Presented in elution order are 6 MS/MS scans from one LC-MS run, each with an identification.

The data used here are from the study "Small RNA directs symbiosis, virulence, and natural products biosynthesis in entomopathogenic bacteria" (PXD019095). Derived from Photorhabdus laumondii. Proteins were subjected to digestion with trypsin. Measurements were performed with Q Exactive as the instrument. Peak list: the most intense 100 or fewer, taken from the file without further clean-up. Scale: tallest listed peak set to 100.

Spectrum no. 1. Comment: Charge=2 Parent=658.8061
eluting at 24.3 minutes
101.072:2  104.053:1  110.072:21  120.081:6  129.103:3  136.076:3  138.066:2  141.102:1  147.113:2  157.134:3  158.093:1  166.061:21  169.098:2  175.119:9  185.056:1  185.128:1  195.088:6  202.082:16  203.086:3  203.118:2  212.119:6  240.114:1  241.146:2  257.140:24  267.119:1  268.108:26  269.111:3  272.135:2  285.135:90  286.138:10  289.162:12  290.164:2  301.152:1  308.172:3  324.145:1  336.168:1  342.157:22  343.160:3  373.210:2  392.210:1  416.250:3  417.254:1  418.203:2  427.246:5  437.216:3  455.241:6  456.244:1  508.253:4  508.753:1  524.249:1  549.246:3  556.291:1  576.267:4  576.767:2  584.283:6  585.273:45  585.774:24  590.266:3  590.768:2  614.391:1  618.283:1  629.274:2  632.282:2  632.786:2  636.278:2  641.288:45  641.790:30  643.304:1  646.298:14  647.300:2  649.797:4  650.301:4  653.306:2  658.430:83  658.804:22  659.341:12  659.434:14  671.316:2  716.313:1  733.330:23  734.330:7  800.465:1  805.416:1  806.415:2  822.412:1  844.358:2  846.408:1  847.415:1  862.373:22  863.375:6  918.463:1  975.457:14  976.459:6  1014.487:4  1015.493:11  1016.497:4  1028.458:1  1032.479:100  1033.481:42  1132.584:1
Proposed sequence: FHGLESPMENR
Reliability: firm
Lower-ranked matches: none close
Matched intensity: 63%
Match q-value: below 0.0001
Protein: Glutamate 5-kinase (proB, Q7N7B2)
Marked peaks: [(104.053, "Imm-M"), (110.072, "Imm-H"), (120.081, "Imm-F"), (158.093, "y1-NH3"), (175.119, "y1"), (195.088, "internal-HG"), (257.140, "a2"), (272.135, "y2-NH3"), (285.135, "b2"), (286.138, "b2 iso1"), (289.162, "y2"), (290.164, "y2 iso1"), (308.172, "internal-HGL"), (324.145, "b3-H2O"), (342.157, "b3"), (343.160, "b3 iso1"), (418.203, "y3"), (427.246, "a4"), (437.216, "internal-HGLE"), (455.241, "b4"), (456.244, "b4 iso1"), (549.246, "y4"), (556.291, "a5"), (576.267, "y10-H2O^2+"), (576.767, "y10-H2O^2+ iso1"), (584.283, "b5"), (585.273, "y10^2+"), (585.774, "y10^2+ iso1"), (629.274, "y5-NH3"), (646.298, "y5"), (647.300, "y5 iso1"), (649.797, "precursor-H2O^2+"), (650.301, "precursor-H2O^2+ iso1"), (653.306, "b6-H2O"), (658.804, "precursor^2+"), (671.316, "b6"), (733.330, "y6"), (734.330, "y6 iso1"), (844.358, "y7-H2O"), (862.373, "y7"), (863.375, "y7 iso1"), (975.457, "y8"), (976.459, "y8 iso1"), (1028.458, "b9"), (1032.479, "y9"), (1033.481, "y9 iso1")]

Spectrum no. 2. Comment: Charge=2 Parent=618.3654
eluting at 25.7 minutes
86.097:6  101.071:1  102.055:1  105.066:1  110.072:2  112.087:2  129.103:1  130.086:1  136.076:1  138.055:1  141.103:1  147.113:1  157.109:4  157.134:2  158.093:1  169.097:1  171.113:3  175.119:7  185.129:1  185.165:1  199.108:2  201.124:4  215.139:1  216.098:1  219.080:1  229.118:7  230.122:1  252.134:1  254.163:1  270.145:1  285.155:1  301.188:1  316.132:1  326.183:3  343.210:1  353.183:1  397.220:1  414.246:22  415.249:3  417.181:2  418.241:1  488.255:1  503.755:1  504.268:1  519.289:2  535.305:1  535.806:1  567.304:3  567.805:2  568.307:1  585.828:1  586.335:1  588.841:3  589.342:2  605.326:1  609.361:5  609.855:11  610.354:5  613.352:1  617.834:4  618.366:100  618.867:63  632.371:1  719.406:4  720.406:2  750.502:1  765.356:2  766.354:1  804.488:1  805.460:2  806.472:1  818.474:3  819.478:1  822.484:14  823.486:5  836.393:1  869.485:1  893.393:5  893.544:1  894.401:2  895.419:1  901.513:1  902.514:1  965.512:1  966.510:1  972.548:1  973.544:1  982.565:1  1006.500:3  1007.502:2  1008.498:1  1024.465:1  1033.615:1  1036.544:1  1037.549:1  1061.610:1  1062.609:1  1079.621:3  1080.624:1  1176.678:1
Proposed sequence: RPLLQVDAPAR
Reliability: firm
Lower-ranked matches: none close
Matched intensity: 73%
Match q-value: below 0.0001
Protein: Shikimate kinase 1 (aroK, Q7NA55)
Marked peaks: [(86.097, "Imm-L/I"), (101.071, "Imm-Q"), (112.087, "Imm-R-NH3"), (141.103, "internal-AP-CO"), (157.109, "y1-H2O"), (158.093, "y1-NH3"), (169.097, "internal-AP"), (175.119, "y1"), (254.163, "b2"), (326.183, "y3-NH3"), (343.210, "y3"), (397.220, "y4-NH3"), (414.246, "y4"), (415.249, "y4 iso1"), (609.361, "precursor-H2O^2+"), (609.855, "precursor-NH3^2+"), (610.354, "precursor-NH3^2+ iso1"), (618.366, "precursor^2+"), (618.867, "precursor^2+ iso1"), (805.460, "b7-NH3"), (806.472, "b7-NH3 iso1"), (822.484, "b7"), (823.486, "b7 iso1"), (869.485, "y8"), (982.565, "y9"), (1033.615, "a10"), (1061.610, "b10"), (1062.609, "b10 iso1"), (1079.621, "y10"), (1080.624, "y10 iso1")]

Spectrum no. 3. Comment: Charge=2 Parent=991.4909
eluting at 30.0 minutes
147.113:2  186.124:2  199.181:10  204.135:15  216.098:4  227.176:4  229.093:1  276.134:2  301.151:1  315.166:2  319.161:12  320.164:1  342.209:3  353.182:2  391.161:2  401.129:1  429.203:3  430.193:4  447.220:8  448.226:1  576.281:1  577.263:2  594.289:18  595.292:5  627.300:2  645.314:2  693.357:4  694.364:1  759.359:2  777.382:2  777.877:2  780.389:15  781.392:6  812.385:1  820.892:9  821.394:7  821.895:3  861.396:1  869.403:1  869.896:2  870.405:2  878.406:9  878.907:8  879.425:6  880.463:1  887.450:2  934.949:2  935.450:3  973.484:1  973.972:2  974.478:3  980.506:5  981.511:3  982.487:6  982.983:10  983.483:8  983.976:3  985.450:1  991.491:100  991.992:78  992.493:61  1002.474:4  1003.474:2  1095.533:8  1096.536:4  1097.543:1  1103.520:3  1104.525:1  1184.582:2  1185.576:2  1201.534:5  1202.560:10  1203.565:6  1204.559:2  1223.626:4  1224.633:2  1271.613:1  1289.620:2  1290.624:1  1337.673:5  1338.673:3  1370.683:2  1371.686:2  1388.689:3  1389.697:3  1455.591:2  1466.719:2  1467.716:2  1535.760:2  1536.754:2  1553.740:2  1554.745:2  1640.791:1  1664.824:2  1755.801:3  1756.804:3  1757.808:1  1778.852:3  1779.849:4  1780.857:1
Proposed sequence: LIDSSENKDTVSVFQDGK
Reliability: firm
Lower-ranked matches: none close
Matched intensity: 91%
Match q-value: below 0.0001
Protein: LPS-assembly lipoprotein LptE (lptE, Q7N756)
Marked peaks: [(147.113, "y1"), (186.124, "y2-H2O"), (199.181, "a2"), (204.135, "y2"), (227.176, "b2"), (276.134, "internal-FQ"), (301.151, "y3-H2O"), (319.161, "y3"), (320.164, "y3 iso1"), (391.161, "internal-FQD"), (429.203, "y4-H2O"), (430.193, "y4-NH3"), (447.220, "y4"), (448.226, "y4 iso1"), (576.281, "y5-H2O"), (577.263, "y5-NH3"), (594.289, "y5"), (595.292, "y5 iso1"), (627.300, "b6-H2O"), (645.314, "b6"), (693.357, "y6"), (694.364, "y6 iso1"), (759.359, "b7"), (777.382, "y14^2+"), (777.877, "y14^2+ iso1"), (780.389, "y7"), (781.392, "y7 iso1"), (812.385, "y15-NH3^2+"), (820.892, "y15^2+"), (821.394, "y15^2+ iso1"), (821.895, "y15^2+ iso2"), (869.896, "y16-NH3^2+"), (870.405, "y16-NH3^2+ iso1"), (878.406, "y16^2+"), (878.907, "y16^2+ iso1"), (887.450, "b8"), (934.949, "y17^2+"), (935.450, "y17^2+ iso1"), (974.478, "a9"), (980.506, "y9"), (981.511, "y9 iso1"), (982.487, "precursor-H2O^2+"), (982.983, "precursor-NH3^2+"), (983.483, "precursor-NH3^2+ iso1"), (983.976, "precursor-NH3^2+ iso2"), (985.450, "b9-NH3"), (991.491, "precursor^2+"), (991.992, "precursor^2+ iso1"), (992.493, "precursor^2+ iso2"), (1002.474, "b9"), (1003.474, "b9 iso1"), (1095.533, "y10"), (1096.536, "y10 iso1"), (1097.543, "y10 iso2"), (1103.520, "b10"), (1104.525, "b10 iso1"), (1184.582, "b11-H2O"), (1185.576, "b11-H2O iso1"), (1223.626, "y11"), (1224.633, "y11 iso1"), (1271.613, "b12-H2O"), (1289.620, "b12"), (1290.624, "b12 iso1"), (1337.673, "y12"), (1338.673, "y12 iso1"), (1370.683, "b13-H2O"), (1371.686, "b13-H2O iso1"), (1388.689, "b13"), (1389.697, "b13 iso1"), (1466.719, "y13"), (1467.716, "y13 iso1"), (1535.760, "b14"), (1536.754, "b14 iso1"), (1553.740, "y14"), (1554.745, "y14 iso1"), (1640.791, "y15"), (1755.801, "y16"), (1756.804, "y16 iso1"), (1757.808, "y16 iso2"), (1778.852, "b16"), (1779.849, "b16 iso1"), (1780.857, "b16 iso2")]

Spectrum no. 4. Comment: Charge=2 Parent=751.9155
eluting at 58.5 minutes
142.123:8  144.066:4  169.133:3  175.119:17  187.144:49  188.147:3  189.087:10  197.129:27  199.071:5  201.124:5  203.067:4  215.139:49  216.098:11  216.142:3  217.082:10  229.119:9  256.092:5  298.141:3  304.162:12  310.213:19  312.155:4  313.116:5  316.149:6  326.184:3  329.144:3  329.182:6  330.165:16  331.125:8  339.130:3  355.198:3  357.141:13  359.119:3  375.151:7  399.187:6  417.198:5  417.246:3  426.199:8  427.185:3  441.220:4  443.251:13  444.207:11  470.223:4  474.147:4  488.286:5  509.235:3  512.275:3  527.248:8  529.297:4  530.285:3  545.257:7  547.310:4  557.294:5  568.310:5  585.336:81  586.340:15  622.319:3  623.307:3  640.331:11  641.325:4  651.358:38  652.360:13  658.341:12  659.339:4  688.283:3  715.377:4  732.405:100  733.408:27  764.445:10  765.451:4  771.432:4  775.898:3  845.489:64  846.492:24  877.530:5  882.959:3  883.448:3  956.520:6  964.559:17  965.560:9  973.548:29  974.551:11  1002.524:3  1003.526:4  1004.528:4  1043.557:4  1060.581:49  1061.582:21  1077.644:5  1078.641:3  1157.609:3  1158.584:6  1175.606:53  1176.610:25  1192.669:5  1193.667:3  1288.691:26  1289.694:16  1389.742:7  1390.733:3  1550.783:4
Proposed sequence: ITLDSQIFPAIER
Reliability: firm
Lower-ranked matches: none close
Matched intensity: 76%
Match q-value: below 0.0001
Protein: Histidine ammonia-lyase (hutH, Q7N296)
Marked peaks: [(175.119, "y1"), (187.144, "a2"), (188.147, "a2 iso1"), (197.129, "b2-H2O"), (201.124, "internal-LD-CO"), (203.067, "internal-DS"), (215.139, "b2"), (216.098, "internal-SQ"), (216.142, "b2 iso1"), (229.119, "internal-LD"), (298.141, "internal-LDS-H2O"), (304.162, "y2"), (310.213, "b3-H2O"), (312.155, "internal-TLD-H2O"), (313.116, "internal-DSQ-H2O"), (316.149, "internal-LDS"), (329.182, "internal-SQI"), (330.165, "internal-TLD"), (331.125, "internal-DSQ"), (417.198, "internal-TLDS"), (417.246, "y3"), (443.251, "b4"), (444.207, "internal-LDSQ"), (488.286, "y4"), (512.275, "b5-H2O"), (530.285, "b5"), (568.310, "y5-NH3"), (585.336, "y5"), (586.340, "y5 iso1"), (640.331, "b6-H2O"), (641.325, "b6-H2O iso1"), (658.341, "b6"), (659.339, "b6 iso1"), (715.377, "y6-NH3"), (732.405, "y6"), (733.408, "y6 iso1"), (771.432, "b7"), (845.489, "y7"), (846.492, "y7 iso1"), (956.520, "y8-NH3"), (973.548, "y8"), (974.551, "y8 iso1"), (1043.557, "y9-NH3"), (1060.581, "y9"), (1061.582, "y9 iso1"), (1158.584, "y10-NH3"), (1175.606, "y10"), (1176.610, "y10 iso1"), (1288.691, "y11"), (1289.694, "y11 iso1"), (1389.742, "y12"), (1390.733, "y12 iso1")]

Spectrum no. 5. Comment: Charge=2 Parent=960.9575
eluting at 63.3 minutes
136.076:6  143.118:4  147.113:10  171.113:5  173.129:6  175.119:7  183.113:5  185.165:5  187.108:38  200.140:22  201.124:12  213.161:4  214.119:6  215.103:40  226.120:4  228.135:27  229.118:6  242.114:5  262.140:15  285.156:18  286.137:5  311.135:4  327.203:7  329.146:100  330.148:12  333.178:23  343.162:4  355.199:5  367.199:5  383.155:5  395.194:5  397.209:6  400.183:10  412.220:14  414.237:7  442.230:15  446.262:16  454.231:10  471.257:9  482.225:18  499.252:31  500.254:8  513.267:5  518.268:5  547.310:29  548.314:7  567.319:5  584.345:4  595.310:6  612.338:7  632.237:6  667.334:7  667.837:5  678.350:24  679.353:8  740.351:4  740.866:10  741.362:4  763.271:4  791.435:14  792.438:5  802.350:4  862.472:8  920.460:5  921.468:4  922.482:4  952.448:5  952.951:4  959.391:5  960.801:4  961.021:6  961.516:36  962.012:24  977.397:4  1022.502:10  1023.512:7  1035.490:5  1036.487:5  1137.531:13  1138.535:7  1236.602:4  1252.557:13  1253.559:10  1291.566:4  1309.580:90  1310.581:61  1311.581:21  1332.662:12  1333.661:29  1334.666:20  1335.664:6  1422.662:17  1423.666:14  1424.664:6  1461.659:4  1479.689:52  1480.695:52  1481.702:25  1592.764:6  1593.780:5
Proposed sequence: DVNLGIGDDC[+57.0215]ALMTLADK
Reliability: firm
Lower-ranked matches: none close
Matched intensity: 73%
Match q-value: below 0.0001
Protein: Thiamine-monophosphate kinase (thiL, A0A6L9JI49)
Marked peaks: [(143.118, "internal-LG-CO"), (147.113, "y1"), (171.113, "internal-LG"), (187.108, "a2"), (200.140, "internal-NL-CO"), (214.119, "internal-VN"), (215.103, "b2"), (228.135, "internal-NL"), (262.140, "y2"), (285.156, "internal-NLG"), (286.137, "internal-IGD"), (311.135, "b3-H2O"), (329.146, "b3"), (330.148, "b3 iso1"), (333.178, "y3"), (343.162, "internal-GIGD"), (414.237, "a4"), (442.230, "b4"), (446.262, "y4"), (471.257, "a5"), (482.225, "b5-NH3"), (499.252, "b5"), (500.254, "b5 iso1"), (547.310, "y5"), (548.314, "y5 iso1"), (584.345, "a6"), (595.310, "b6-NH3"), (612.338, "b6"), (678.350, "y6"), (679.353, "y6 iso1"), (740.351, "y14^2+"), (791.435, "y7"), (792.438, "y7 iso1"), (862.472, "y8"), (952.448, "precursor-NH3^2+"), (952.951, "precursor-NH3^2+ iso1"), (1022.502, "y9"), (1023.512, "y9 iso1"), (1137.531, "y10"), (1138.535, "y10 iso1"), (1252.557, "y11"), (1253.559, "y11 iso1"), (1291.566, "y12-H2O"), (1309.580, "y12"), (1310.581, "y12 iso1"), (1311.581, "y12 iso2"), (1422.662, "y13"), (1423.666, "y13 iso1"), (1424.664, "y13 iso2"), (1479.689, "y14"), (1480.695, "y14 iso1"), (1481.702, "y14 iso2"), (1592.764, "y15"), (1593.780, "y15 iso1")]
Probably co-isolated: VLNIFPSIDTGVC[+57.0215]AASVR/2 at m/z 960.01, with y1 175.119, b2 213.161, b3 327.203, y9 920.460, y10 1035.490, y13 1332.662

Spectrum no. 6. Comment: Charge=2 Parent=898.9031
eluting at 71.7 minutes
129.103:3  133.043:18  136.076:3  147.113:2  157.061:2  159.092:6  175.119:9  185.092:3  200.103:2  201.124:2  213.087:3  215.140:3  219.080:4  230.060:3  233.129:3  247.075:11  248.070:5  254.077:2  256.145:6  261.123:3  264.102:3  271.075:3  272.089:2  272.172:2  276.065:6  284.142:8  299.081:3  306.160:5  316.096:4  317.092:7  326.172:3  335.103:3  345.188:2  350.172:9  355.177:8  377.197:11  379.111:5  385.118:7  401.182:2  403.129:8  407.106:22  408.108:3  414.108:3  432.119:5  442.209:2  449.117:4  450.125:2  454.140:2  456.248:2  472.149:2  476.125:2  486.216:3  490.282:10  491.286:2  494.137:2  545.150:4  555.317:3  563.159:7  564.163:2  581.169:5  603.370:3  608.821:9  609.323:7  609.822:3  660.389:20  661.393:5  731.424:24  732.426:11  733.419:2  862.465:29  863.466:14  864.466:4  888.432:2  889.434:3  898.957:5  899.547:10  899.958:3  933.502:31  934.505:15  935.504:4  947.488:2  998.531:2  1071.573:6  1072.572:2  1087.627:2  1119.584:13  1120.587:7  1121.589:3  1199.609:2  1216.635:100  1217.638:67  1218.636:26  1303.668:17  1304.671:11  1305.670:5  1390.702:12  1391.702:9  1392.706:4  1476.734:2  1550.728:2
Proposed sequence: MDC[+57.0215]SSPWAMAGLLAMR
Reliability: firm
Lower-ranked matches: none close
Matched intensity: 82%
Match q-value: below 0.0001
Protein: Phosphoglucomutase (GPY51_02885, A0A6L9JIB7)
Marked peaks: [(133.043, "Imm-C(cam)"), (159.092, "Imm-W"), (175.119, "y1"), (185.092, "internal-SP"), (219.080, "a2"), (230.060, "internal-C[+57.0215]S-H2O"), (247.075, "b2"), (248.070, "internal-C[+57.0215]S"), (256.145, "internal-PW-CO"), (276.065, "internal-DC[+57.0215]"), (284.142, "internal-PW"), (306.160, "y2"), (317.092, "internal-C[+57.0215]SS-H2O"), (335.103, "internal-C[+57.0215]SS"), (355.177, "internal-PWA"), (377.197, "y3"), (379.111, "a3"), (407.106, "b3"), (408.108, "b3 iso1"), (442.209, "internal-SPWA"), (450.125, "internal-DC[+57.0215]SS"), (476.125, "b4-H2O"), (486.216, "internal-PWAM"), (490.282, "y4"), (491.286, "y4 iso1"), (494.137, "b4"), (563.159, "b5-H2O"), (564.163, "b5-H2O iso1"), (581.169, "b5"), (603.370, "y5"), (608.821, "y11^2+"), (609.323, "y11^2+ iso1"), (609.822, "y11^2+ iso2"), (660.389, "y6"), (661.393, "y6 iso1"), (731.424, "y7"), (732.426, "y7 iso1"), (733.419, "y7 iso2"), (862.465, "y8"), (863.466, "y8 iso1"), (864.466, "y8 iso2"), (933.502, "y9"), (934.505, "y9 iso1"), (935.504, "y9 iso2"), (1119.584, "y10"), (1120.587, "y10 iso1"), (1121.589, "y10 iso2"), (1199.609, "y11-NH3"), (1216.635, "y11"), (1217.638, "y11 iso1"), (1218.636, "y11 iso2"), (1303.668, "y12"), (1304.671, "y12 iso1"), (1305.670, "y12 iso2"), (1390.702, "y13"), (1391.702, "y13 iso1"), (1392.706, "y13 iso2"), (1550.728, "y14")]